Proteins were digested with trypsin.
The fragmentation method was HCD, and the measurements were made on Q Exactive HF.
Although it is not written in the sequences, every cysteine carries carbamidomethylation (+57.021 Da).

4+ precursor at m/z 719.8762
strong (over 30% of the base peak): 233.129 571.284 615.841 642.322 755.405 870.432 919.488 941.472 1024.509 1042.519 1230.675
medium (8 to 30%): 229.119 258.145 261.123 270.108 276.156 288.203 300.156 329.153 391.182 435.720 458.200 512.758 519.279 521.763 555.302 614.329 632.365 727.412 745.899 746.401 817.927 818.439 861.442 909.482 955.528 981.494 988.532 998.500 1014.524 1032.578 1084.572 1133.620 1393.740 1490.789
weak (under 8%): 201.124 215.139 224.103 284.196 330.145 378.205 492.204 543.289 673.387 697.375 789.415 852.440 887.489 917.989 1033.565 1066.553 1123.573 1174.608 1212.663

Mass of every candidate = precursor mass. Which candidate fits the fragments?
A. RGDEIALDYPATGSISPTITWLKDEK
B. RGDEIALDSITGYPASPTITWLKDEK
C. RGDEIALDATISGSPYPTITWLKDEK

Final answer: C, RGDEIALDATISGSPYPTITWLKDEK.

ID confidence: 0.99
Assignments: 201.124 = internal IS, 215.139 = internal TI, 229.119 = internal LD, 233.129 = internal PY-28, 258.145 = y2-18, 261.123 = internal PY, 276.156 = y2, 300.156 = internal ALD, 329.153 = b3, 378.205 = b7^2+, 391.182 = y3, 435.720 = b8^2+, 458.200 = b4, 512.758 = b10-18^2+, 519.279 = y4, 521.763 = b10^2+, 543.289 = a5, 571.284 = b5, 614.329 = a6, 615.841 = y10^2+, 632.365 = y5, 642.322 = b6, 697.375 = y11^2+, 727.412 = a7, 745.899 = y12^2+, 746.401 = y12^2+ 13C, 755.405 = b7, 789.415 = y13^2+, 817.927 = y14^2+, 818.439 = y6, 852.440 = y15-18^2+, 861.442 = y15^2+, 870.432 = b8, 917.989 = y16^2+, 919.488 = y7, 941.472 = b9, 1014.524 = a10, 1024.509 = b10-18, 1032.578 = y8, 1042.519 = b10, 1133.620 = y9, 1212.663 = y10-18, 1230.675 = y10, 1393.740 = y11, 1490.789 = y12